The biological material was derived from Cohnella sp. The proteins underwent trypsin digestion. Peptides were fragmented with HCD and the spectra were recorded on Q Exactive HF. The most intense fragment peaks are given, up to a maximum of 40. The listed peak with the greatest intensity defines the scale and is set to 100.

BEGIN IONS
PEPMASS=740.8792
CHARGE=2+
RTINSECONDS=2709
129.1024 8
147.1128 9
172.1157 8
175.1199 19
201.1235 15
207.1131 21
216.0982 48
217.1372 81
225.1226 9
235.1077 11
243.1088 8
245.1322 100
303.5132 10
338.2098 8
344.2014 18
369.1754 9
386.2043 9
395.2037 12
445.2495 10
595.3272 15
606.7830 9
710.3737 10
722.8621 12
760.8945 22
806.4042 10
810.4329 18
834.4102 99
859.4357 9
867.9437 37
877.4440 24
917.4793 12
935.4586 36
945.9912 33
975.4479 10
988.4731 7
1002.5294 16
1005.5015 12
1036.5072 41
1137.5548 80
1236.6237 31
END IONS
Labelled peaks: y_1 +R at 175.1199, y_3 +GY at 395.2037, y_7 at 834.4102, y_8 +T at 935.4586, y_9 +T at 1036.5072, y_10 +T at 1137.5548, y_11 +V at 1236.6237, b_2 +ML at 245.1322, b_3 +V at 344.2014, b_4 +T at 445.2495, a_2 at 217.1372, int(VT) at 201.1235
Sequences that fit:
1. MLVTTTPNVEGYR (prob. 99%)
Modifications: none
Elemental formula: C64H105N17O21S
Theoretical neutral mass: 1479.7392 Da
Intensity explained: 57%
Bond coverage: 7 of 12
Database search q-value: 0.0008
From protein: UPF0145 protein KB449_12085 (KB449_12085, A0ABT6TG73)
Protein positions: 1-13
Stretches of unproven order: M1-L2, P7-E10, G11-Y12